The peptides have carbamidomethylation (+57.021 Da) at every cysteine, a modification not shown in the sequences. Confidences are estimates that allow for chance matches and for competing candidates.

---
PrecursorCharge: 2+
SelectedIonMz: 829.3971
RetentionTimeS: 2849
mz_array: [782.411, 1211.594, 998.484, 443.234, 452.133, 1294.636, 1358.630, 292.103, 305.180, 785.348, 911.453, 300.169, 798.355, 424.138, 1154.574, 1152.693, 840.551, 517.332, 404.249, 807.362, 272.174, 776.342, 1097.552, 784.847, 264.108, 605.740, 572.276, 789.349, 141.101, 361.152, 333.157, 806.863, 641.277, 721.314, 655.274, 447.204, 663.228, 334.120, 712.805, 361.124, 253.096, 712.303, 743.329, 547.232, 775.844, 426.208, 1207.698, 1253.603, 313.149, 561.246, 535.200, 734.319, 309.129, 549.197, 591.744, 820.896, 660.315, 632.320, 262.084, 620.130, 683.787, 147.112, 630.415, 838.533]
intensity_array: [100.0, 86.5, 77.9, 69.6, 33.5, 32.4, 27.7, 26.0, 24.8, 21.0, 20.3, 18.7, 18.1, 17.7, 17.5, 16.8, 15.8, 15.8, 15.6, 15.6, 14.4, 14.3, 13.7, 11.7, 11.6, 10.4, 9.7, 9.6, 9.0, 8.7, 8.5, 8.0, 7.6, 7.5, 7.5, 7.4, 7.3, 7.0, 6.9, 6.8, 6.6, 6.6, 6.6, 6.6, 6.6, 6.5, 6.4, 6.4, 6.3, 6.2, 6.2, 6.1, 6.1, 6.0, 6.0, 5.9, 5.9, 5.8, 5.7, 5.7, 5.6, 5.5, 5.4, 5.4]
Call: IWM(ox)GGVSEPLEPNGR
Conf.: secure, 99%
Mods: oxidation on M3
Formula: C72H112N20O23S
Bond coverage: 9 of 14
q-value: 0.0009
Source protein: Myeloperoxidase (Mpo, P11247)
Protein's organism: Mus musculus
Precursor neutral mass: 1656.780 Da
Peptide ends: one end was not made by the enzyme
Order taken from the database: I1-W2, P9-L10, P12-R15
Labelled peaks: 782.41: y7; 1211.59: y12; 998.48: y9; 443.23: y4; 1294.64: y13-CH4SO; 1358.63: y13; 911.45: y8; 300.17: b2; 1154.57: y11; 272.17: a2; 1097.55: y10; 572.28: y5; 361.15: internal M(ox)GGV; 447.20: b3; 334.12: internal WM(ox); 426.21: y4-NH3; 561.25: b5; 660.32: b6; 632.32: a6; 262.08: internal M(ox)GG

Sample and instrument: The sample derives from Mus musculus. The study asks how the Rac-GEF Tiam1 controls neutrophil adhesion, migration and effector responses. Proteins binding nucleotide-free GST-Rac1-G15A were pulled down from fMLP-stimulated wild type and Tiam1 knockout mouse neutrophils and identified by mass spectrometry. The sample: material: neutrophils; treatment: fMLP; bait GST-Rac1-G15A; extract: GST-Rac1-G15A pull-down, high-pH reversed-phase fractions. The sample was digested using trypsin. The fragmentation method was HCD, and the measurements were made on Orbitrap Fusion Lumos.